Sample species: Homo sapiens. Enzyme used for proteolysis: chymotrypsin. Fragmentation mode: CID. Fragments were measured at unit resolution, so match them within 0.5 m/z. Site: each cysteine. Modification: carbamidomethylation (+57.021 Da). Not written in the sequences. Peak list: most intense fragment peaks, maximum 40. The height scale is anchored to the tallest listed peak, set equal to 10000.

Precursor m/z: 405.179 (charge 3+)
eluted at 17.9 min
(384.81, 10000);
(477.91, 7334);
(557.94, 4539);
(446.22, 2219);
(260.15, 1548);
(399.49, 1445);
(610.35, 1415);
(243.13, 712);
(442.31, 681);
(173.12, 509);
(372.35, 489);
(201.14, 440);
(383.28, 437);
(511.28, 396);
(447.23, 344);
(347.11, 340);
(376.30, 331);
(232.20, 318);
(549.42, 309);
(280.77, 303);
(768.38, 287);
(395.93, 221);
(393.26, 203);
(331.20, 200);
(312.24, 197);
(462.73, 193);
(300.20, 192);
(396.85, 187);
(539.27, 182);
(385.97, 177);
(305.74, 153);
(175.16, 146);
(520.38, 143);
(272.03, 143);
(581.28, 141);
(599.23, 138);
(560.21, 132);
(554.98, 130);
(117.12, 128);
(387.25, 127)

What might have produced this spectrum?
VCADPCQAHR
Certainty: near certain
Not ruled out: none

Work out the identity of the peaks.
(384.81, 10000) [y6²⁺];
(477.91, 7334) [y8²⁺];
(557.94, 4539) [y9²⁺];
(446.22, 2219) [b4];
(260.15, 1548) [b2];
(399.49, 1445) [parent-H2O³⁺];
(610.35, 1415) [?];
(243.13, 712) [?];
(442.31, 681) [y7²⁺];
(173.12, 509) [?];
(372.35, 489) [?];
(201.14, 440) [?];
(383.28, 437) [y3];
(511.28, 396) [y4];
(447.23, 344) [b4 M+1];
(347.11, 340) [?];
(376.30, 331) [?];
(232.20, 318) [a2];
(549.42, 309) [?];
(280.77, 303) [?];
(768.38, 287) [y6];
(395.93, 221) [?];
(393.26, 203) [?];
(331.20, 200) [?];
(312.24, 197) [?];
(462.73, 193) [?];
(300.20, 192) [?];
(396.85, 187) [?];
(539.27, 182) [?];
(385.97, 177) [?];
(305.74, 153) [?];
(175.16, 146) [?];
(520.38, 143) [?];
(272.03, 143) [?];
(581.28, 141) [?];
(599.23, 138) [?];
(560.21, 132) [?];
(554.98, 130) [?];
(117.12, 128) [?];
(387.25, 127) [?]